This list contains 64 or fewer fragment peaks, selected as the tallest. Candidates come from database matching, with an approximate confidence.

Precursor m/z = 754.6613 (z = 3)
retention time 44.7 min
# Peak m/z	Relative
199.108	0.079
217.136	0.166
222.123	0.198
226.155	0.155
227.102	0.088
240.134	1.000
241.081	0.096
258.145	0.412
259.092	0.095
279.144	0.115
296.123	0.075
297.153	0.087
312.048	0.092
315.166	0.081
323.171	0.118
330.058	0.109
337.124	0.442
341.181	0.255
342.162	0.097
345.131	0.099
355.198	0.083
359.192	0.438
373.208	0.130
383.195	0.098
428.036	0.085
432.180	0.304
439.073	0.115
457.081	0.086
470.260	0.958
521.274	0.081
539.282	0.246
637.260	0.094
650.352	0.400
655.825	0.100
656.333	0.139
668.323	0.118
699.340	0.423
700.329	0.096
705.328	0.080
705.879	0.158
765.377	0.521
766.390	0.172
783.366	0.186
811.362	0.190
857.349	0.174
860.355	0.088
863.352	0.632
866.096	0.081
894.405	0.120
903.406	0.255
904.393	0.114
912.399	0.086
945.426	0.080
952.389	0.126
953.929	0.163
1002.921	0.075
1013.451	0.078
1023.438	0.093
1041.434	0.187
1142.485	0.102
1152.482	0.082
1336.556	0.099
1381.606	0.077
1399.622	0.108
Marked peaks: 373.21 (y3 +PEK); 470.26 (y4 +P); 637.26 (y5 +S[+79.9663]); 863.35 (y7 +PE); 432.18 (y7²⁺); 860.36 (y14²⁺); 952.39 (y16²⁺ +PS); 1002.92 (y17²⁺ +T); 258.15 (b2 +EK); 359.19 (b3 +T); 1399.62 (b12); 355.20 (y3-H2O); 539.28 (y5-H3PO4); 668.32 (y6-H3PO4); 765.38 (y7-H3PO4); 383.20 (y7-H3PO4²⁺); 811.36 (y14-H3PO4²⁺); 903.41 (y16-H3PO4²⁺); 953.93 (y17-H3PO4²⁺); 240.13 (b2-H2O); 341.18 (b3-H2O); 342.16 (b3-NH3); 1381.61 (b12-H2O); 199.11 (internal TP); 226.16 (internal PK); 227.10 (internal EP); 241.08 (internal EE-H2O); 259.09 (internal EE)
Matches:
  EKTPSPKEEDEEPES[+79.9663]PPEK 0.99
Formula: C92H145N22O42P | Neutral mass: 2260.962 Da

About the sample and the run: Organisms in this study: Macaca mulatta and Rattus norvegicus. Conditions of this sample: material: dorsolateral prefrontal cortex; time: 7 years of age; age group: young; extract: heat-stable fraction, TiO2 phosphopeptide enrichment. Proteolytic enzyme: trypsin. Mass spectrometer used: Q Exactive.